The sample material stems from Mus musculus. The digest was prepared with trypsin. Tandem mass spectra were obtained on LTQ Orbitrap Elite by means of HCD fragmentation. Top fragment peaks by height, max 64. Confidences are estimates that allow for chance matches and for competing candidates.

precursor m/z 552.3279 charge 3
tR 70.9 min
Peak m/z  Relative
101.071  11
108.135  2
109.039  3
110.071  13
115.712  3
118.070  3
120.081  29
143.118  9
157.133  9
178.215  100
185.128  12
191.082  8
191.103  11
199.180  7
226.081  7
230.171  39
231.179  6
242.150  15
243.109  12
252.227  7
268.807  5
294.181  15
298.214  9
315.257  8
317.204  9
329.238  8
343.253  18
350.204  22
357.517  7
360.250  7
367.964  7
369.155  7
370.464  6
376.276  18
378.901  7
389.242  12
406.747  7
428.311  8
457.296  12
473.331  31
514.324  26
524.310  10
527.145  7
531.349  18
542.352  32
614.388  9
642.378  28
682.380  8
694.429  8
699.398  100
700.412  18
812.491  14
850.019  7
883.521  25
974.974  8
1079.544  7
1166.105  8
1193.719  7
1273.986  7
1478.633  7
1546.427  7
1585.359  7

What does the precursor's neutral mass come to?
It comes to 1653.962 Da, via (m/z − 1.00728) × 3.

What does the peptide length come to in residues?
Its length is 15 residues.

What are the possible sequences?
[TMT6plex]-IGGGQGIALIIQNTA
Confidence: 99%

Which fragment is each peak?
imm. Q (101.071), y2 (191.103), cleaved tag (230.171), GIA internal (242.150), GGQ internal (243.109), IAL internal (298.214), a1 (315.257), b1 (343.253), b3 (457.296), b4 (514.324), b5 (642.378), b6-NH3 (682.380), b6 (699.398), b7 (812.491), b8 (883.521)

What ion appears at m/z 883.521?
Ion b8 is the peak at m/z 883.521: the first 8 residues (IGGGQGIA), charge 1+.

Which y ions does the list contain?
y2.

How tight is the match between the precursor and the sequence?
Error in ppm: +0.1 (calculated m/z 552.3278).

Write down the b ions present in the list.
b1, b3, b4, b5, b6, b7 and b8.